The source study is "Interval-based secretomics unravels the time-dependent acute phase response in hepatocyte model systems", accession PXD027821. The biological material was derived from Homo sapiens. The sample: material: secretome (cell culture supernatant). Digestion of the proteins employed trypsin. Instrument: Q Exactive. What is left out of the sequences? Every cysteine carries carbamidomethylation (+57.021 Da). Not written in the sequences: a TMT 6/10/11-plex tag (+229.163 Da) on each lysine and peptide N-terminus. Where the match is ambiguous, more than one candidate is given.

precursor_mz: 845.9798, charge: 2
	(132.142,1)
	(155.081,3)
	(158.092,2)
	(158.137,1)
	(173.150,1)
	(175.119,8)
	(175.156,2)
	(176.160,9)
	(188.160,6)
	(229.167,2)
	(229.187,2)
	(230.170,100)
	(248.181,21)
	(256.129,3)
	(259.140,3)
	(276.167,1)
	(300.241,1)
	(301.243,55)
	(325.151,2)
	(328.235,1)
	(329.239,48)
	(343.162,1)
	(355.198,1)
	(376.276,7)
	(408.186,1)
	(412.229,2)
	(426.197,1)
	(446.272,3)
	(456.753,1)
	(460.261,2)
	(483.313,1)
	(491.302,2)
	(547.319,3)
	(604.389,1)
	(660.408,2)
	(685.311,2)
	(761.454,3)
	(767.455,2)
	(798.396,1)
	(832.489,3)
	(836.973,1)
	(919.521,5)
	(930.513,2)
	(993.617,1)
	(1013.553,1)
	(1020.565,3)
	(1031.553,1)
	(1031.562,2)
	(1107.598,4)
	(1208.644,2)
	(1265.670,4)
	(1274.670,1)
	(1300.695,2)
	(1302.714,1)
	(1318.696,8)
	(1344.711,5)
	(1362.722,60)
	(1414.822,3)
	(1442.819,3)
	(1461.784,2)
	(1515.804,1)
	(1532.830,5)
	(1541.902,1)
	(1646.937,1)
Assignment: VPGTSTSATLTGLTR 99%
Modifications: only the fixed ones | Chemical formula: C69[13C]4H128N19[15N]O25 | Calculated monoisotopic mass: 1689.9464 Da | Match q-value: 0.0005 | Protein match: Fibronectin (FN1, P02751) | Protein positions: 2241-2255 | Organism: Homo sapiens | Order not shown by the fragments: none
Peak identities: 155.081 (internal PG) | 158.092 (y1-NH3) | 175.119 (y1) | 230.170 (cleaved tag) | 256.129 (internal PGT) | 259.140 (y2-NH3) | 276.167 (y2) | 301.243 (a1) | 329.239 (b1) | 343.162 (internal PGTS) | 446.272 (y4) | 460.261 (y9²⁺) | 483.313 (b3) | 547.319 (y5) | 660.408 (y6) | 761.454 (y7) | 832.489 (y8) | 836.973 (prec-H2O²⁺) | 919.521 (y9) | 930.513 (b8) | 1013.553 (b9-H2O) | 1020.565 (y10) | 1031.553 (b9) | 1107.598 (y11) | 1208.644 (y12) | 1265.670 (y13) | 1302.714 (b12) | 1344.711 (y14-H2O) | 1362.722 (y14)